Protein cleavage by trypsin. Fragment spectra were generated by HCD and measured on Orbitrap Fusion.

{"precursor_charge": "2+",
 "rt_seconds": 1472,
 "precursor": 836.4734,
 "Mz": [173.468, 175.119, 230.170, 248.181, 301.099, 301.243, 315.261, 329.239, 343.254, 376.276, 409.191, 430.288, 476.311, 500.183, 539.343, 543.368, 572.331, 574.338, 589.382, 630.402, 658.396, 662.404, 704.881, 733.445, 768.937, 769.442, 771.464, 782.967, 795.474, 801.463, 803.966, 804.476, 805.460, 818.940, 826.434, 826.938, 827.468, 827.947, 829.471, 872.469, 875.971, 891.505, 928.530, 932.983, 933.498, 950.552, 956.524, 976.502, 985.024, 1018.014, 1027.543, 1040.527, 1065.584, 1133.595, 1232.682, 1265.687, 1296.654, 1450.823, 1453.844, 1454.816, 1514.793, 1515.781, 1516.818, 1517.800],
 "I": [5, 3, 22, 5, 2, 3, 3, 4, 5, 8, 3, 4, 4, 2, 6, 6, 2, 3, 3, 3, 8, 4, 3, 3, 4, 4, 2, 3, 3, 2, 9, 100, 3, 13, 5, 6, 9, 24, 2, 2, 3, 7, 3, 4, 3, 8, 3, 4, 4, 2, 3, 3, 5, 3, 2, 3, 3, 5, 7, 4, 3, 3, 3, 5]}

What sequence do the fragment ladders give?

Precursor neutral mass is 1670.932 Da (m/z 836.4734, charge state 2+).

Beginning at a proton (1.007), read the b ions from the N-terminus:
b1 343.254: +342.247 = L/I with the terminal +229.16
b2 430.288: +87.034 = S
b3 543.368: +113.080 = L/I
b4 658.396: +115.028 = D
b? 1133.595: +475.199 = a gap (residues unknown)
b? 1296.654: +163.059 = Y
How far from the last b ion to MH+ minus water? 357.27 = K(+229.16)

Result: (tmt)-LSLD[475.199]YK(tmt), incomplete where a mass is shown. L is written for L/I.

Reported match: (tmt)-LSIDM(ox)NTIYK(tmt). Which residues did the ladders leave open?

- M(ox)NTI: calculated 475.210, observed 475.199
The peptide's calculated mass is 1670.932 Da.

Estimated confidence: firm
What each peak is: 230.17 whole tag | 315.26 a1 | 343.25 b1 | 376.28 y1 | 430.29 b2 | 539.34 y2 | 543.37 b3 | 630.40 a4 | 658.40 b4 | 804.48 precursor-CH4SO++ | 827.47 precursor-H2O++ | 827.95 precursor-NH3++ | 950.55 y6-CH4SO | 956.52 b7-CH4SO | 1065.58 y7-CH4SO | 1133.60 b8 | 1265.69 y9-CH4SO | 1296.65 b9